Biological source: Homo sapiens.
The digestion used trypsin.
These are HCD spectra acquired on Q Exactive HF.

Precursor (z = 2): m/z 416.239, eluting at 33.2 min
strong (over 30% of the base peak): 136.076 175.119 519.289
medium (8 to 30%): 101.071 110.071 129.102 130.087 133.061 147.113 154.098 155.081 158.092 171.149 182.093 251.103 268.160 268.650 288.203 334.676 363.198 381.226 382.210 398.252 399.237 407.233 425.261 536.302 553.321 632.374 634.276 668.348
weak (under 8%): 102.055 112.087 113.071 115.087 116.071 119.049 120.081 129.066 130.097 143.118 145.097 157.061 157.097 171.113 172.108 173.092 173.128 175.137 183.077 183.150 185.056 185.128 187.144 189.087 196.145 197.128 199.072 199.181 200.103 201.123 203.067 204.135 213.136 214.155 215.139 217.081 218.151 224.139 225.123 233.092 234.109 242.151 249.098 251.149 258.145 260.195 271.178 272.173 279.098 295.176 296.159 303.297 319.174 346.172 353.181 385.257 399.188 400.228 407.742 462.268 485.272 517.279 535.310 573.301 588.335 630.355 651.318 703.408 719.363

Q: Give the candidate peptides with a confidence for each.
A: {"QALGVTSR": "very high"}

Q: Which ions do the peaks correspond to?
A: 175.12 [y(1)], 363.20 [y(3)], 462.27 [y(4)], 519.29 [y(5)], 632.37 [y(6)], 703.41 [y(7)], 200.10 [b(2)], 158.09 [y(1)-NH3], 346.17 [y(3)-NH3], 182.09 [b(2)-H2O], 183.08 [b(2)-NH3], 295.18 [b(3)-H2O], 296.16 [b(3)-NH3], 353.18 [b(4)-NH3], 101.07 [a(1)], 172.11 [a(2)], 407.23 [p-H2O++], 242.15 [ALG internal], 258.15 [GVT internal], 112.09 [imm. R-NH3]

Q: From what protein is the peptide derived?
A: Mitochondrial adenyl nucleotide antiporter SLC25A23 (SLC25A23, Q9BV35), residues 461 to 468.

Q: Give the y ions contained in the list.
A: y1, y3, y4, y5, y6 and y7.